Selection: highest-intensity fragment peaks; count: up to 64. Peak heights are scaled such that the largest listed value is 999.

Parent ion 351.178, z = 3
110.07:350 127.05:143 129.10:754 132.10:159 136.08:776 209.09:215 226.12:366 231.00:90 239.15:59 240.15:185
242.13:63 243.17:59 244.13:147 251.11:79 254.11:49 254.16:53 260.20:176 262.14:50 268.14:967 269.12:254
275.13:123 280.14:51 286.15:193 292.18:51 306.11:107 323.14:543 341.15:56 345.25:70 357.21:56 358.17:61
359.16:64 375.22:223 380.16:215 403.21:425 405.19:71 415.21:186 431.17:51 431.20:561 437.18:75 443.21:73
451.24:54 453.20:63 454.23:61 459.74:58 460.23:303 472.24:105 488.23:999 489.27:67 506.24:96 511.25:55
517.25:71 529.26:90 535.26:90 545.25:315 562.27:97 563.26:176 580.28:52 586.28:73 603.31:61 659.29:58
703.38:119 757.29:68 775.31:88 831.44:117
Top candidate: ERYGGNDKI
Probability correct: 99%
Could also be: none found
Molecular formula: C44H70N14O16
Monoisotopic mass: 1050.5094 Da
Backbone bonds with an ion: 7 of 8
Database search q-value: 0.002
Taxon: Homo sapiens
Observed mass: 1050.512 Da
Explained peaks: 488.23 b4-H2O | 268.14 b2-H2O | 136.08 Y immonium | 431.20 b3-H2O | 545.25 b5-H2O | 269.12 b2-NH3 | 375.22 y3 | 286.15 b2 | 563.26 b5 | 260.20 y2 | 132.10 y1 | 244.13 internal DK | 472.24 y4-NH3 | 506.24 b4 | 535.26 a5 | 529.26 y5-NH3 | 775.31 b7-NH3 | 586.28 y6-NH3 | 489.27 y4 | 358.17 internal NDK | 603.31 y6 | 243.17 y2-NH3 | 659.29 b6-H2O | 357.21 y3-H2O

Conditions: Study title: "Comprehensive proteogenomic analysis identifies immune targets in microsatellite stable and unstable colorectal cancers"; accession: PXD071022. organism=Homo sapiens. Sample conditions: material: primary tumor tissue (colon); clinical group: colorectal adenocarcinoma; extract: HLA class I peptides (W6/32 immunoprecipitation). The peptides were not produced by a protease digestion step. MS instrument: Orbitrap Ascend.